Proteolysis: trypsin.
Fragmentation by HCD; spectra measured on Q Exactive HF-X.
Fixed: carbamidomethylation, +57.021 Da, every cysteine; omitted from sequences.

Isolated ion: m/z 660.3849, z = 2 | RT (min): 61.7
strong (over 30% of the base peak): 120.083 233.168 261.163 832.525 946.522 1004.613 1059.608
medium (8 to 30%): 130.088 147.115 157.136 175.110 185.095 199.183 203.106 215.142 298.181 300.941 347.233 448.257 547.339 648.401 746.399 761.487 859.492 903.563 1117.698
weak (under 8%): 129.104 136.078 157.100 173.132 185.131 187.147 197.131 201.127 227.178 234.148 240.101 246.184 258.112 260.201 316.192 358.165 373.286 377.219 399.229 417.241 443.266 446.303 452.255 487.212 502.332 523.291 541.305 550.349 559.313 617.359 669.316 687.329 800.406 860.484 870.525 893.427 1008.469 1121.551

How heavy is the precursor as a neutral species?
Take the m/z, subtract 1.00728, multiply what remains by 2, and you get 1318.755 Da.

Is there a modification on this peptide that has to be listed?
Negative.

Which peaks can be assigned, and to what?
a2 233.168; y9 1059.608; b2 261.163; imm F 120.083; y8 946.522; IL-CO internal 199.183; y1-NH3 130.088; y7 859.492; y6 746.399; y1 147.115; LS internal 201.127; y4 502.332; y1-H2O 129.104; y5 617.359; LS-CO internal 173.132; IL internal 227.178; y3 373.286; y2 260.201; LED internal 358.165; LEDE internal 487.212

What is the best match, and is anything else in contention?
  FILSLEDELLK (very strong)
Probable co-eluting peptide: TTLTAAITTVLSK (2+), giving b2 203.106; y2 234.148; b3 316.192; y3 347.233; b4 417.241; y4 446.303; b6 559.313; y6 648.401; y7 761.487; y8 832.525; y9 903.563; y10 1004.613; y11 1117.698